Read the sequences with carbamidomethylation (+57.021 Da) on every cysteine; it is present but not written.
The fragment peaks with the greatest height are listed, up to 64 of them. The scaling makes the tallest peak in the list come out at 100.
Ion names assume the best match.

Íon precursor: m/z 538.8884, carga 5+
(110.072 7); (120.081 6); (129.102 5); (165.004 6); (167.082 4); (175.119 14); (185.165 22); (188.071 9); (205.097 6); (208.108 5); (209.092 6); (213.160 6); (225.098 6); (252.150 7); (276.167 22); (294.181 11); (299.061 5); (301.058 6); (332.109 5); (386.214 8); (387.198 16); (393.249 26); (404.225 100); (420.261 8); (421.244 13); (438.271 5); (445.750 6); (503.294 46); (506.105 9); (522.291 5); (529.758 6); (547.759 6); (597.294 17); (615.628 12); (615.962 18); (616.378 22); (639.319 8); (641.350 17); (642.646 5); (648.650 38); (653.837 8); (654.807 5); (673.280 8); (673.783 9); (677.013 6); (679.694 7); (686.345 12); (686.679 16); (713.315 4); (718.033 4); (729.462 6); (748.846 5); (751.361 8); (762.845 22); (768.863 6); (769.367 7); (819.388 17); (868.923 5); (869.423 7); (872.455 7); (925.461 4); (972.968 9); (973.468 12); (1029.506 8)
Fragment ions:
  175.119 y1 +R
  276.167 y2 +T
  404.225 y3 +Q
  503.294 y4 +V
  252.150 y4++
  616.378 y5 +L
  729.462 y6 +I
  641.350 y16+++
  679.694 y17+++ +D
  718.033 y18+++ +D
  438.271 b4
  769.367 b7 +TDD
  386.214 y3-H2O
  387.198 y3-NH3
  208.108 b2-H2O
  209.092 b2-NH3
  420.261 b4-H2O
  421.244 b4-NH3
  522.291 b5-NH3
  751.361 b7-H2O
  972.968 b17-NH3++
  1029.506 b18-NH3++
  185.165 LV-CO internal
  213.160 LV internal
  332.109 TDD internal
  110.072 imm H
  973.468 b17-NH3++ 13C
Shortlist:
#1 QPLVTDDPTQVHHHQEVILVQTR	90%
PTMs: none | Precursor error: +4.5 ppm | Bonds covered: 10 of 22 | From protein: Transcriptional repressor protein YY1 (YY1, P25490) | Protein positions: 87-109 | Species: Homo sapiens | Measured neutral mass: 2689.406 Da | Order taken from the database: Q1-V4, P8-V17

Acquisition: Taxon: Homo sapiens. Conditions of this sample: strain: U2OS; material: cells; extract: SUMO-modified peptides enriched; method: Q Exactive HF, fractionated; fraction: fraction 3. Ions fragmented via HCD.